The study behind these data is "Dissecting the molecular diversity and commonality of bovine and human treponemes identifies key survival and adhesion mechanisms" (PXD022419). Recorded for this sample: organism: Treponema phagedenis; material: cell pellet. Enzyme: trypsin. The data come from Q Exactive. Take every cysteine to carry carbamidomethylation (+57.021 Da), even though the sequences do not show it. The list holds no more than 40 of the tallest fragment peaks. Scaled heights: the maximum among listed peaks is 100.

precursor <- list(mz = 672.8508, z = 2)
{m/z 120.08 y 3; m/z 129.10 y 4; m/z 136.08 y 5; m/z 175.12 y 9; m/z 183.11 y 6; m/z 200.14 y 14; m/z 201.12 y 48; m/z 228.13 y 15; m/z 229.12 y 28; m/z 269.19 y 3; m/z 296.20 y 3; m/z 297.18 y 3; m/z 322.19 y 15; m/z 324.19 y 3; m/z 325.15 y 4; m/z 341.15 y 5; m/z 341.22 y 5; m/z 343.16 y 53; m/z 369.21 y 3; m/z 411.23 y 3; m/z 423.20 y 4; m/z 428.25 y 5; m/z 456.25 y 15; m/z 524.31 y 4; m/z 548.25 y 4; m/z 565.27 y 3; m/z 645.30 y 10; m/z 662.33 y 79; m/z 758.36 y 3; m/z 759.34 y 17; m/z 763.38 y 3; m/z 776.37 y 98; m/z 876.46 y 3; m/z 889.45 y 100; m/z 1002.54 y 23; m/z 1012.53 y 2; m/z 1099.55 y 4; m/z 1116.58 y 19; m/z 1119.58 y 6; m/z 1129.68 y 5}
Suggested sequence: DLNLLNPNEFR
Conf.: firm
Also possible: none
Chemical formula: C59H93N17O19
Matched intensity: 91%
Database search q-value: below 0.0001
Source protein: Aspartate--tRNA ligase (aspS, A0A0B7GXJ0)
Order not shown by the fragments: D1-L2, N8-E9
Labelled peaks: imm. F = 120.08, y1 = 175.12, int. LN-CO = 200.14, a2 = 201.12, int. LN = 228.13, b2 = 229.12, y2 = 322.19, b3-H2O = 325.15, int. PNE = 341.15, int. LNL = 341.22, b3 = 343.16, a4 = 428.25, b4 = 456.25, y4-NH3 = 548.25, y4 = 565.27, y5-NH3 = 645.30, y5 = 662.33, y6-H2O = 758.36, y6-NH3 = 759.34, y6 = 776.37, b8-H2O = 876.46, y7 = 889.45, y8 = 1002.54, y9-NH3 = 1099.55, y9 = 1116.58